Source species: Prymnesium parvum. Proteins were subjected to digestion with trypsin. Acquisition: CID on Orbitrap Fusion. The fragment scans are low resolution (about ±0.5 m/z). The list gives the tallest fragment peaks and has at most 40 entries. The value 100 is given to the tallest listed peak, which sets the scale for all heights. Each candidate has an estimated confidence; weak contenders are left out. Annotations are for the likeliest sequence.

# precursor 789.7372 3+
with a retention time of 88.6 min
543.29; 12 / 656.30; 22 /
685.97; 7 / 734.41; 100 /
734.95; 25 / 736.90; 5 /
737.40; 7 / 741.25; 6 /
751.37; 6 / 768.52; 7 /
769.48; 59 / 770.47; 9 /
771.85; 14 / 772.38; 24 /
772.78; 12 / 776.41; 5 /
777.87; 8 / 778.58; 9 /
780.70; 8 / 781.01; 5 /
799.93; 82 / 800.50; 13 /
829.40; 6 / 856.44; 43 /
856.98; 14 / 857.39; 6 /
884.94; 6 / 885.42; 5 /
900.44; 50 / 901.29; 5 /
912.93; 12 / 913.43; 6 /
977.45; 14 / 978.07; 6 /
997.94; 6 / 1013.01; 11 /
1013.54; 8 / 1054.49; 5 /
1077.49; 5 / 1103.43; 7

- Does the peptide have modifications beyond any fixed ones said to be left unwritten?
  No modification to report.

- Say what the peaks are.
  685.97 is y12++, 734.41 is y13++, 799.93 is y14++, 856.44 is y15++, 912.93 is y16++, 977.45 is y17++, 1013.01 is y18++, 543.29 is b6, 656.30 is b7, 769.48 is b8, 900.44 is b9, 1054.49 is b11, 751.37 is b8-H2O, 770.47 is b8 13C, 901.29 is b9 13C

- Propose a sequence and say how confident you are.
  AAAEAELLMPGYTHLQSAQPIR, probability 0.99